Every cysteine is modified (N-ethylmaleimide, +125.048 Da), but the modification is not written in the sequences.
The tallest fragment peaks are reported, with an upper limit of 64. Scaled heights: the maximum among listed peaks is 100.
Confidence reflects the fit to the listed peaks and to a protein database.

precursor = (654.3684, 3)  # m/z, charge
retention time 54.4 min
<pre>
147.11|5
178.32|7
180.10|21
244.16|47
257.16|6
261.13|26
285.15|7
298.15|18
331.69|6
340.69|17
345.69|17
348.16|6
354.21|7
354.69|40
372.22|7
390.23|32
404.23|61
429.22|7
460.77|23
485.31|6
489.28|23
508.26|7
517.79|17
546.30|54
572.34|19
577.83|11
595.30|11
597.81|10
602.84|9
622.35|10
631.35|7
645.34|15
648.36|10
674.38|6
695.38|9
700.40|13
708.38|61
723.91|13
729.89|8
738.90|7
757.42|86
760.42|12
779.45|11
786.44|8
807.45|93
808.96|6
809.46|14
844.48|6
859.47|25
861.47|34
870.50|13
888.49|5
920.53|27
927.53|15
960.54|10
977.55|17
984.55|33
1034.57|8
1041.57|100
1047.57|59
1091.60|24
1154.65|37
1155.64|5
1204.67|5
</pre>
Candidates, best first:
* RVHDSLVLGGGLGQSLQPK [almost certain]
Modifications: none
Elemental formula: C85H145N27O26
Backbone bonds with an ion: 15 of 18
Ion assignments: y11 at 1041.57, b7 at 807.45, y7 at 757.42, b7 2+ at 404.23, b6 at 708.38, b11 2+ at 546.30, y2 at 244.16, b6 2+ at 354.69, y12 at 1154.65, y10 at 984.55, b8 at 920.53, b17 2+ at 859.47, b11 at 1091.60, b8 2+ at 460.77, b9 2+ at 489.28, y5 at 572.34, b5 2+ at 298.15, b9 at 977.55, b6-H2O 2+ at 345.69, b10 2+ at 517.79, y9 at 927.53, y6 at 700.40, y8 at 870.50, y12 2+ at 577.83, b5 at 595.30, a7 at 779.45, prec-H2O 3+ at 648.36, b13-H2O 2+ at 622.35, b12 2+ at 602.84, b14 2+ at 695.38, b15-H2O 2+ at 729.89, b10 at 1034.57, b16-H2O 2+ at 786.44, y3 at 372.22, b15 2+ at 738.90, internal-LGGG at 285.15, y3-H2O at 354.21, b13 2+ at 631.35, b4 at 508.26, y4 at 485.31, y1 at 147.11, b12 at 1204.67

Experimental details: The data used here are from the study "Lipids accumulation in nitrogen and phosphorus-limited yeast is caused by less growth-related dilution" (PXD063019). The study covers Yarrowia lipolytica and Rhodotorula toruloides. The sample: strain: IFO0880; material: cells; method: label-free data-dependent acquisition, Orbitrap Fusion Lumos. The proteins underwent trypsin digestion. Precursor fragmentation: HCD.